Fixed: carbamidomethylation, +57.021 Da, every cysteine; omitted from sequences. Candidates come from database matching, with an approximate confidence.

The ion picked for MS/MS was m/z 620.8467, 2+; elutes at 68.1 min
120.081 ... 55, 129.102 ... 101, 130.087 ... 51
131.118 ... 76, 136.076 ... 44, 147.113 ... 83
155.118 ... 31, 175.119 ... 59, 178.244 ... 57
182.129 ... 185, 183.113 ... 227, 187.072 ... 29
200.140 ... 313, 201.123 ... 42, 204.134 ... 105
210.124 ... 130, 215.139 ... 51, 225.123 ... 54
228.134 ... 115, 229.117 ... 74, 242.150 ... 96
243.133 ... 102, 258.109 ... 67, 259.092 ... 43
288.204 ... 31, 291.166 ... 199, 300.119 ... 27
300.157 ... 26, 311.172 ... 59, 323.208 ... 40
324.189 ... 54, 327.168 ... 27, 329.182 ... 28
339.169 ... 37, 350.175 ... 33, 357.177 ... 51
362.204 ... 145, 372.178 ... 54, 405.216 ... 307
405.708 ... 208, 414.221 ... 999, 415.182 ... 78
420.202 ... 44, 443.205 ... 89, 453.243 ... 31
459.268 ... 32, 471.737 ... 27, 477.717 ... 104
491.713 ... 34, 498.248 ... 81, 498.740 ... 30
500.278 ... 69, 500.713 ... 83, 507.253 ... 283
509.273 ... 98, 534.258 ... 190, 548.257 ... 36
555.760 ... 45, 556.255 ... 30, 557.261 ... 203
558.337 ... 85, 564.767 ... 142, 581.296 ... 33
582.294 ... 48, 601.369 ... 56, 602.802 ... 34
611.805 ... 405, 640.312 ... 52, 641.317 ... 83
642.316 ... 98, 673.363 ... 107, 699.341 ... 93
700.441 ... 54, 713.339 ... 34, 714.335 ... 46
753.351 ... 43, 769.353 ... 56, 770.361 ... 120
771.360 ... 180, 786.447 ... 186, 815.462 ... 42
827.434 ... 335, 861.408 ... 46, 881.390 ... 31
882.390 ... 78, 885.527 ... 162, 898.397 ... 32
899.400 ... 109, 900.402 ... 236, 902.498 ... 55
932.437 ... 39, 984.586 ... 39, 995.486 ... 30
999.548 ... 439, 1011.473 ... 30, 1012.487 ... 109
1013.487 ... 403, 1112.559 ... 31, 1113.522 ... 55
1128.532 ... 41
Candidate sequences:
- LQPSDVALELR: fairly high
Modifications: none; Molecular formula: C54H93N15O18; Monoisotopic mass: 1239.6823 Da; Error: -2.8 ppm; Explained intensity: 9%; Bonds covered: 7 of 10; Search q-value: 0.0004; Precursor neutral mass: 1239.679 Da
Ions assigned: y1 (175.119); b2-NH3 (225.123); b2 (242.150); y2 (288.204); y9^2 (500.278); y5 (601.369); y6 (700.441); y7 (815.462); y8 (902.498); y9 (999.548)
Further peaks fit a co-eluting peptide: QVLEEMFASGK (2+), giving y1 (147.113); y2 (204.134); b2 (228.134); y3 (291.166); y4 (362.204); y5 (509.273); y6 (640.312); y7 (769.353); y8 (898.397)

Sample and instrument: Taxonomy: Moorella thermoacetica ATCC 39073. Conditions of this sample: strain: ATCC 39073. The proteins underwent trypsin digestion. Spectra from Orbitrap Fusion Lumos, fragmentation method HCD.